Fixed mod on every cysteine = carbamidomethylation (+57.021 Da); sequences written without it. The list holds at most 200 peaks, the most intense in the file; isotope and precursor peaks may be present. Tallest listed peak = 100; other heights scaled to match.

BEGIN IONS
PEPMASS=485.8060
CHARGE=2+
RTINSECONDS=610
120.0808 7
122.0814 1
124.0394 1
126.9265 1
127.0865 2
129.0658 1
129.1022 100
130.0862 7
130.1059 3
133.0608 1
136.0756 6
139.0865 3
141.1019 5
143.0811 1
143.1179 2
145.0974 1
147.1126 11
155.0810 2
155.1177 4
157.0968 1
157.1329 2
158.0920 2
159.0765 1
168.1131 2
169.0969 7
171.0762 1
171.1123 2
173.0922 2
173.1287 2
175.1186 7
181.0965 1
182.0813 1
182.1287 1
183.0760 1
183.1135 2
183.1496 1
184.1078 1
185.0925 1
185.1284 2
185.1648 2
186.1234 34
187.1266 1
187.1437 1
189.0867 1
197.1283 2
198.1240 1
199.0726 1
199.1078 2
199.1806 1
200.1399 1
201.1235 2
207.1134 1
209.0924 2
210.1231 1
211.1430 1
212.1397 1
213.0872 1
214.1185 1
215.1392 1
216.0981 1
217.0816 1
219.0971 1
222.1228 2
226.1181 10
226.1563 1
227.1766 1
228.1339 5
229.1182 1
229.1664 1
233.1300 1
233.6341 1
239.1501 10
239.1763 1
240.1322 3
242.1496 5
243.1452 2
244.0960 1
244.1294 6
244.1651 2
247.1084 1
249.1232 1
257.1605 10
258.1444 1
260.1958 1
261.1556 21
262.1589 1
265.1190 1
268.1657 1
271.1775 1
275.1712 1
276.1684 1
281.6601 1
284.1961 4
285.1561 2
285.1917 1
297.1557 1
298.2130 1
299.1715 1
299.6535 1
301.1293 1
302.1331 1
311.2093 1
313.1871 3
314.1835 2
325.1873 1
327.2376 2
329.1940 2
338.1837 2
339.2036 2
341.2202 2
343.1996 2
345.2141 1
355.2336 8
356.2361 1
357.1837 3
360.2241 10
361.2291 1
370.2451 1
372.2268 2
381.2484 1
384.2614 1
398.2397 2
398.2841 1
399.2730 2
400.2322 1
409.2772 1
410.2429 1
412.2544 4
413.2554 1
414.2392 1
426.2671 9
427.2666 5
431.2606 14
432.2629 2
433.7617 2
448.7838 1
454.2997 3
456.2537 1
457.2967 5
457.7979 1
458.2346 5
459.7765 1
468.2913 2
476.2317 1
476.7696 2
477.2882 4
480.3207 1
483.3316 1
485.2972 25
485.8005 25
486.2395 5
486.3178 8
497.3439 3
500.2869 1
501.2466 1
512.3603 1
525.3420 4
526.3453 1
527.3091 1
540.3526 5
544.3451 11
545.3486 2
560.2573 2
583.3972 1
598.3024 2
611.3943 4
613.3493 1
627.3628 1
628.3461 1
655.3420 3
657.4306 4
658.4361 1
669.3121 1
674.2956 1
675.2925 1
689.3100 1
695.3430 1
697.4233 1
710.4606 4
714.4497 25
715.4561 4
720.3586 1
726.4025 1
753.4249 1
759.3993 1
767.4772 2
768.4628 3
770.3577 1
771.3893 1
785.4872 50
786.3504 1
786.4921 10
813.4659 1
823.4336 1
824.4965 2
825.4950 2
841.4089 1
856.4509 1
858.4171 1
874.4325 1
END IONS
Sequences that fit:
  GKAGLIAVNK 0.99
PTMs: none; Molecular formula: C43H79N13O12; Precursor error: +0.3 ppm; Cleavages seen: 9 of 9
Peak annotations:
- internal-AG, 129.0658
- y1-H2O, 129.1022
- y1-NH3, 130.0862
- y1-H2O 13C, 130.1059
- internal-GL-CO, 143.1179
- y1, 147.1126
- internal-IA-CO, 157.1329
- b2-H2O, 168.1131
- b2-NH3, 169.0969
- internal-GL, 171.1123
- internal-IA, 185.1284
- b2, 186.1234
- b2 13C, 187.1266
- internal-LI-CO, 199.1806
- internal-KA, 200.1399
- internal-VN, 214.1185
- internal-LI, 227.1766
- a3, 229.1664
- b3-H2O, 239.1501
- b3-NH3, 240.1322
- internal-AGL, 242.1496
- y2-H2O, 243.1452
- y2-NH3, 244.1294
- b3, 257.1605
- y2, 261.1556
- y2 13C, 262.1589
- internal-GLI, 284.1961
- internal-AVN, 285.1561
- b4-NH3, 297.1557
- internal-LIA, 298.2130
- b4, 314.1835
- y3-NH3, 343.1996
- internal-AGLI, 355.2336
- internal-AGLI 13C, 356.2361
- y3, 360.2241
- y3 13C, 361.2291
- internal-KAGL, 370.2451
- internal-IAVN, 398.2397
- b5-NH3, 410.2429
- y4-NH3, 414.2392
- y4, 431.2606
- y4 13C, 432.2629
- y9-NH3^2, 448.7838
- y9^2, 457.2967
- y9^2 13C, 457.7979
- precursor-NH3^2, 477.2882
- b6, 540.3526
- y5, 544.3451
- y5 13C, 545.3486
- y6, 657.4306
- y6 13C, 658.4361
- y7-NH3, 697.4233
- b8, 710.4606
- y7, 714.4497
- y7 13C, 715.4561
- y8-NH3, 768.4628
- y8, 785.4872
- y8 13C, 786.4921
- b9, 824.4965
- b9 13C, 825.4950

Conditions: The protease here was trypsin. The peptide ions were fragmented by HCD.